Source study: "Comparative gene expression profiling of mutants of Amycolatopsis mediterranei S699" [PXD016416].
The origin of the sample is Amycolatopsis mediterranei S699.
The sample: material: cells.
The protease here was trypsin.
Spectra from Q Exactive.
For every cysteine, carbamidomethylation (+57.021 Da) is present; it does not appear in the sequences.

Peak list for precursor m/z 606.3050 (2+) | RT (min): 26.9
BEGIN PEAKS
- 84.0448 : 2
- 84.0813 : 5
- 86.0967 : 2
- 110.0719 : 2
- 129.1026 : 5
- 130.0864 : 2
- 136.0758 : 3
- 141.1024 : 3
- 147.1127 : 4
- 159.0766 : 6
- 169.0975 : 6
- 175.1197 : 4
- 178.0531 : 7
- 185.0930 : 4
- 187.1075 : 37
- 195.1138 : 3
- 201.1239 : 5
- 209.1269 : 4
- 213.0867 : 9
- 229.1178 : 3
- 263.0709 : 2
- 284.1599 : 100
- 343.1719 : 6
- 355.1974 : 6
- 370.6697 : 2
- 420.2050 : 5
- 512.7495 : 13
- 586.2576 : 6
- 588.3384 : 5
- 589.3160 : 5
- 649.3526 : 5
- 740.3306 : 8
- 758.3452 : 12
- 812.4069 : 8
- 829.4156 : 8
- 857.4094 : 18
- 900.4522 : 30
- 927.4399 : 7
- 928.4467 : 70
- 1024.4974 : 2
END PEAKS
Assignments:
187.1075,y2
284.1599,y3
355.1974,y4
343.1719,b3
586.2576,b5
758.3452,b7
857.4094,b8
928.4467,b9
169.0975,y2-H2O
740.3306,b7-H2O
370.6697,b7-H2O^2+
420.2050,b8-H2O^2+
829.4156,a8
900.4522,a9
195.1138,internal PP
201.1239,internal TV
84.0448,immonium Q-NH3
Ranked matches: {"RADQDATVAPPA": "99%"}
Precursor mass error: +1.0 ppm; Intensity explained: 75%; Backbone bonds with an ion: 6 of 11; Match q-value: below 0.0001; Species: Amycolatopsis mediterranei; Residues whose order the peaks leave open: R1-D3, Q4-D5, A6-T7, P11-A12